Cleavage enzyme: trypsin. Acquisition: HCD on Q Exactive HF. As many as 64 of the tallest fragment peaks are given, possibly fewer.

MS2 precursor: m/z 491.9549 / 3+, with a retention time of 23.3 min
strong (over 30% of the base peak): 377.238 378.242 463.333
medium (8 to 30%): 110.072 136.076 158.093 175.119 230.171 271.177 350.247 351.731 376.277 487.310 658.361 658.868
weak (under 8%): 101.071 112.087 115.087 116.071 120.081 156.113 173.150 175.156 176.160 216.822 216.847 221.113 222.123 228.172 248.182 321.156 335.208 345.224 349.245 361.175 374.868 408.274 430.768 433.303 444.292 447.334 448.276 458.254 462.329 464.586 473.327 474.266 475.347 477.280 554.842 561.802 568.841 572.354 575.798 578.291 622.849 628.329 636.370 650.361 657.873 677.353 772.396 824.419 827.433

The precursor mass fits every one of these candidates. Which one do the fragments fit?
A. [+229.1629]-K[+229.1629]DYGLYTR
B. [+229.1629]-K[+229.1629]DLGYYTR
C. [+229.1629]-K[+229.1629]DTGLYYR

Option C. Matched fragment ions of the b and y series: 4 for A, 5 for B and 7 for C.

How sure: 0.99
Peak identities: 175.119 [y1] | 772.396 [y6] | 351.731 [b2(2+)] | 430.768 [b4(2+)] | 487.310 [b5(2+)] | 568.841 [b6(2+)] | 650.361 [b7(2+)] | 158.093 [y1-NH3] | 321.156 [y2-NH3] | 112.087 [imm(R-NH3)] | 136.076 [imm(Y)] | 230.171 [intact tag]